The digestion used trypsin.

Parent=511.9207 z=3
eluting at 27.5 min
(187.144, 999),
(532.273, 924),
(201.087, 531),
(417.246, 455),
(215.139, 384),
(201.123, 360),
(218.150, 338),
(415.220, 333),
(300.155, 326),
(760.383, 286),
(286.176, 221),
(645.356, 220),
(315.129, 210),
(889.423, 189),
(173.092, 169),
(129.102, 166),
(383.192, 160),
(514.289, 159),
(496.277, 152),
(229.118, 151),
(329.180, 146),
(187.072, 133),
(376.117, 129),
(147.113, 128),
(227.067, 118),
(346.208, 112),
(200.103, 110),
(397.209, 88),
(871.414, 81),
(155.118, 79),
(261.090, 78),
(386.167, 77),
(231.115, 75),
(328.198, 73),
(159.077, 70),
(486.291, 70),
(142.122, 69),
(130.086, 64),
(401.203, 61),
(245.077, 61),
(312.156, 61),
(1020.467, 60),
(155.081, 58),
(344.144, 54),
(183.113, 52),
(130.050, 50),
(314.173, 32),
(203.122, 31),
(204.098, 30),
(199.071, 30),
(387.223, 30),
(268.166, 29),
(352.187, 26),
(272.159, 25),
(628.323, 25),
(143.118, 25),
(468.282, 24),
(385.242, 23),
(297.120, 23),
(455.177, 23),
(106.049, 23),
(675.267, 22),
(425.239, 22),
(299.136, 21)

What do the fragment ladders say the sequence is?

The precursor appears at m/z 511.9207 with charge 3+; its neutral mass is 1532.740 Da.

y series, C-terminal residue first, counted from water plus a proton (19.018):
y1 147.113: +128.095 = K
y2 218.150: +71.037 = A
y3 346.208: +128.058 = Q
y4 417.246: +71.038 = A
y5 532.273: +115.027 = D
y6 645.356: +113.083 = L/I
y7 760.383: +115.027 = D
y9 1020.467: +260.084 = a gap that could be E + M
From the end of the y ladder to the whole peptide (MH+): 513.28 = a gap (residues unknown)

b series, reading in from the N-terminus, initial value a proton (1.007):
b2 215.139: +214.132 = a gap that could be L/I + T
b3 286.176: +71.037 = A
b4 415.220: +129.044 = E
b5 514.289: +99.069 = V

The steps fix [214.132 Da]AEV[260.084 Da]DLDAQAK, where a mass stands for residues that they leave open. L stands for leucine or isoleucine, which have the same mass.

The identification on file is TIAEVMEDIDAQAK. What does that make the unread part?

- TI: calculated 214.132, observed 214.132
- ME: calculated 260.083, observed 260.084
The peptide's calculated mass is 1532.739 Da.

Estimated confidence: 99%
Peaks accounted for: y1-H2O (129.102) | y1-NH3 (130.086) | y1 (147.113) | internal-DA-CO (159.077) | internal-AE-CO (173.092) | internal-DA (187.072) | a2 (187.144) | internal-AQ (200.103) | internal-AE (201.087) | y2-NH3 (201.123) | internal-VM-CO (203.122) | b2 (215.139) | y2 (218.150) | internal-ED-H2O (227.067) | internal-EV (229.118) | internal-VM (231.115) | internal-ED (245.077) | internal-ME (261.090) | b3-H2O (268.166) | b3 (286.176) | internal-AEV (300.155) | internal-IAE (314.173) | internal-DAQ (315.129) | y3-H2O (328.198) | y3-NH3 (329.180) | internal-DID (344.144) | y3 (346.208) | internal-MED (376.117) | internal-DAQA (386.167) | a4 (387.223) | b4-H2O (397.209) | b4 (415.220) | y4 (417.246) | a5 (486.291) | b5-H2O (496.277) | b5 (514.289) | y5 (532.273) | y6 (645.356) | y7 (760.383) | y9 (1020.467)